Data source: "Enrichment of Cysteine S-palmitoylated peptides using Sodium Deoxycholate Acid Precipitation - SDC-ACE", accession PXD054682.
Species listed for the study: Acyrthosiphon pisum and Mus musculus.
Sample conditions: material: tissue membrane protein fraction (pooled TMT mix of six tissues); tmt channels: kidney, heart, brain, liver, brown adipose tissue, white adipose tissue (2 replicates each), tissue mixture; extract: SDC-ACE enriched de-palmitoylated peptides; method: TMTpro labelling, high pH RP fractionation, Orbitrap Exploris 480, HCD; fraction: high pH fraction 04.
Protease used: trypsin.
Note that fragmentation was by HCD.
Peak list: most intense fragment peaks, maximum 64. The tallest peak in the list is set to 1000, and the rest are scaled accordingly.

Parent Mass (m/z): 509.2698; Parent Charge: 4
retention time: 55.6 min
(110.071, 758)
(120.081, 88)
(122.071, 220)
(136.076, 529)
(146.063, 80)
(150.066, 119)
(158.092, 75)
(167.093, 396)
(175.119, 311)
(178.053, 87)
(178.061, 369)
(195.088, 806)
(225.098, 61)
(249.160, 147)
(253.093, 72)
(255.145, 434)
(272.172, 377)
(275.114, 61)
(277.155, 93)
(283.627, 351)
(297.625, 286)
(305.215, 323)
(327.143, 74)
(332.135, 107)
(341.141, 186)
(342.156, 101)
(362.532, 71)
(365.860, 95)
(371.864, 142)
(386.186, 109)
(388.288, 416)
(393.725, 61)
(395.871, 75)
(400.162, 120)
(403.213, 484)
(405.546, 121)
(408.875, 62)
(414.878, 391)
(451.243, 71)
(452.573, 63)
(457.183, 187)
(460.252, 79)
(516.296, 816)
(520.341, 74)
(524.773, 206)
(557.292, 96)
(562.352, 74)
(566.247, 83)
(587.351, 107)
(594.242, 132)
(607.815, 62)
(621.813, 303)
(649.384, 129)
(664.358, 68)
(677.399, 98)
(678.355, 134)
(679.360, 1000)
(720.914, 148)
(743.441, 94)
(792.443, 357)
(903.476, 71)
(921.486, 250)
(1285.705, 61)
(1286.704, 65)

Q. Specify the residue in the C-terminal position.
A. It is arginine (R).

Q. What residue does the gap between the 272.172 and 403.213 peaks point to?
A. Gap 131.041: methionine (M), residue mass 131.040.

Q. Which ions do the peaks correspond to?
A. y1 at 175.119, y2 at 272.172, y3 at 403.213, y4 at 516.296, y5 at 679.360, y6 at 792.443, y7 at 921.486, y8^2 at 677.399, y9^2 at 720.914, b2 at 195.088, b3 at 342.156, b4 at 457.183, b5 at 594.242, b5^2 at 297.625, b6^2 at 341.141, b7^2 at 557.292, b7^3 at 371.864, b8^2 at 621.813, b8^3 at 414.878, b9^2 at 678.355, b9^3 at 452.573, y1-17 at 158.092, y2-17 at 255.145, y3-17 at 386.186, y7-18 at 903.476, b6-18^2 at 332.135, a2 at 167.093, a5 at 566.247, int. HS at 225.098, int. LY-28 at 249.160, int. DH at 253.093, int. LY at 277.155, int. HFD at 400.162, int. SK(tmtpro) at 520.341, int. K(tmtpro)E at 562.352, int. SK(tmtpro)E at 649.384, imm H at 110.071, imm F at 120.081, imm Y at 136.076, tag ion at 305.215

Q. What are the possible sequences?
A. GHFDHSK(tmtpro)ELYIMPR - 0.99

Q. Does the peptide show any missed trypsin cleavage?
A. missed=1; after K7.

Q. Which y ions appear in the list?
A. y1, y2, y3, y4, y5, y6, y7, y8 and y9.